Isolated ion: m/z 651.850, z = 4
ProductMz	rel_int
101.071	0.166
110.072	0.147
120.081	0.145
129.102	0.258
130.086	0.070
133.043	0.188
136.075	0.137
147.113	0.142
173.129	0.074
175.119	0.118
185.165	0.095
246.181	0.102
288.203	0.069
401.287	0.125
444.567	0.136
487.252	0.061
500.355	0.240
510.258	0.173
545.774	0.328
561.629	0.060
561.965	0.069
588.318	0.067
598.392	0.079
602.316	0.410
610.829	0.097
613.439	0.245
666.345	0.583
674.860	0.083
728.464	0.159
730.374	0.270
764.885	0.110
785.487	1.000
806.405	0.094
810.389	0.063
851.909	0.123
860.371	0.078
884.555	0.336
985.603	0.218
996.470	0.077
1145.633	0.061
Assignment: RKTYFAHDALQQC[Carbamidomethyl]TVGDIVLLR
ID confidence: near certain
Modified residues: carbamidomethylation on C13
Calculated mass: 2603.3642 Da
Intensity explained: 79%
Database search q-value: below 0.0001
Protein: Small ribosomal subunit protein uS17m (MRPS17, Q9Y2R5)
Taxon: Homo sapiens
Order taken from the database: R1-D8
Fragment matches: y7 = 785.487, b11(2+) = 666.345, b10(2+) = 602.316, y8 = 884.555, b9(2+) = 545.774, b12(2+) = 730.374, y5 = 613.439, y4 = 500.355, y9 = 985.603, imm C(cam) = 133.043, b8(2+) = 510.258, imm Q = 101.071, y6 = 728.464, imm H = 110.072, imm F = 120.081, imm Y = 136.075, b11(3+) = 444.567, y3 = 401.287, b14-H2O(2+) = 851.909, y1 = 175.119, b17(2+) = 996.470, y2 = 288.203, b13(2+) = 810.389, y10 = 1145.633, b12(3+) = 487.252

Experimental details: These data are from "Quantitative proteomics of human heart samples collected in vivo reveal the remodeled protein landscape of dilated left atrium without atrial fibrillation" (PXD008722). Taxonomy: Homo sapiens. Experimental condition: material: right atrium biopsy; clinical group: mitral valve regurgitation; fraction: 5. The peptides come from proteins digested with trypsin. Instrument and fragmentation method: Q Exactive, HCD.